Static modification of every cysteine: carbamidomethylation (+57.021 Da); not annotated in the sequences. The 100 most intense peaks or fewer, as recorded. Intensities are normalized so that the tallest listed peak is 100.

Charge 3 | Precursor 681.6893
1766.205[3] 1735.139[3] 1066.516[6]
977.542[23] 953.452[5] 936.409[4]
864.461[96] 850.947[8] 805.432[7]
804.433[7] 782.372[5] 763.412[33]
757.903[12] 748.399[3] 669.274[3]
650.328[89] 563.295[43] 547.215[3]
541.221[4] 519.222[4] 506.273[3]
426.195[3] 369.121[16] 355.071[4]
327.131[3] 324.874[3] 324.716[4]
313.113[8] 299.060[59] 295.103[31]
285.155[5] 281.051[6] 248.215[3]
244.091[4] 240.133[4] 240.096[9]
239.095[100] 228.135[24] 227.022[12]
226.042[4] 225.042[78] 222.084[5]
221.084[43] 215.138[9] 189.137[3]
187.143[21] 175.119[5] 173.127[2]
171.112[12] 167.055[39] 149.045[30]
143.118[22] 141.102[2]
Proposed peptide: GLNPNDVDQLITISGMVTR, probability 0.99
Mods: none; Monoisotopic mass: 2042.0466 Da; Precursor mass error: -0.3 ppm; Matched intensity: 38%; Cleavages seen: 9 of 18; Source protein: DNA replication licensing factor mcm-4 (mcm-4, Q95XQ8); Residues: 236-254; Organism: Caenorhabditis elegans; Precursor neutral mass: 2042.046 Da
Interpreted peaks:
| m/z | ion |
|---|---|
| 143.118 | a2 |
| 171.112 | b2 |
| 175.119 | y1 |
| 285.155 | b3 |
| 327.131 | int PND |
| 426.195 | int PNDV |
| 506.273 | y4 |
| 541.221 | int PNDVD |
| 563.295 | y5 |
| 650.328 | y6 |
| 763.412 | y7 |
| 864.461 | y8 |
| 936.409 | b9-NH3 |
| 977.542 | y9 |
| 1066.516 | b10 |

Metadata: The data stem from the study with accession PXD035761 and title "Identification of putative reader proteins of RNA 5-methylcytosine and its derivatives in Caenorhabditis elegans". This one is from Caenorhabditis elegans. The sample: material: whole worm lysate, RNA bait pulldown; time: gravid adult; medium: NGM plates with E. coli HB101. Proteolysis was carried out with trypsin. Note that the instrument was Q Exactive. Charge deconvolution was applied to those fragments whose charge was readable.